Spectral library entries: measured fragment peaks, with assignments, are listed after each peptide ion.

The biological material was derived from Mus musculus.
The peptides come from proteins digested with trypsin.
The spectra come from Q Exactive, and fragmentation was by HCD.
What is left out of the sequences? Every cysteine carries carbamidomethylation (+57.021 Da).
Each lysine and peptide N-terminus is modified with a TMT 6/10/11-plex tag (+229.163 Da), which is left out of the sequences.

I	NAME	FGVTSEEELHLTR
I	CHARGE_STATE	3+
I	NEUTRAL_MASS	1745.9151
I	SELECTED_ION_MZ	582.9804
m/z,Abund,ion
102.0556,589,imm. E
110.0719,999,imm. H
171.0768,126,
175.1194,580,y1
199.0718,129,
215.1395,130,int LT
223.1556,143,int LH-CO
230.1707,841,whole tag
241.0822,154,
251.1512,600,int LH
263.6589,391,y4++
276.1673,311,y2
293.1849,732,
307.6954,147,
376.2764,305,
377.2399,207,b1
389.2510,516,y3
390.2919,578,
401.7354,153,
415.7326,699,
434.2611,829,b2
451.2704,167,
465.2672,277,
468.3016,535,
489.3615,135,
500.7852,254,
505.3344,302,a3
526.3109,542,y4
533.3297,688,b3
536.7861,153,
616.3654,229,b4-H2O
634.3730,489,b4
639.3947,317,y5
703.3999,202,b5-H2O
721.4064,166,b5
768.4390,207,y6
830.4595,204,
850.4534,164,b6
897.4755,147,y7
979.4978,200,b7
//
Probability correct: 99%

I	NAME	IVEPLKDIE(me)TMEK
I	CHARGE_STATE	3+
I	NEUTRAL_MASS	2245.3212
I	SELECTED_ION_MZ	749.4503
m/z,Abund,ion
110.0718,54,
120.0815,58,
173.1499,43,
175.1195,68,
186.1537,53,
188.1599,79,
229.1674,32,
230.1707,999,whole tag
315.2599,169,a1
342.2725,22,
343.2549,326,b1
376.2767,250,y1
442.3239,141,b2
472.3037,291,
505.3193,65,y2
543.3711,68,a3
571.3662,184,b3
627.3983,247,b7++
636.3615,50,y3
642.8645,111,
647.8784,30,
651.4044,34,
683.4297,65,int PLKD
728.4197,27,
737.4086,83,y4
752.4499,40,
755.9688,32,
781.5039,38,b5
838.4922,120,y10++
880.4695,69,y5
911.5385,32,
952.5444,52,y12++
993.5524,71,y6
1037.0908,35,
1044.6038,28,
1045.1094,65,
1046.1119,107,
1096.6632,32,
1108.5853,55,y7
1521.8552,29,
//
Probability correct: 90%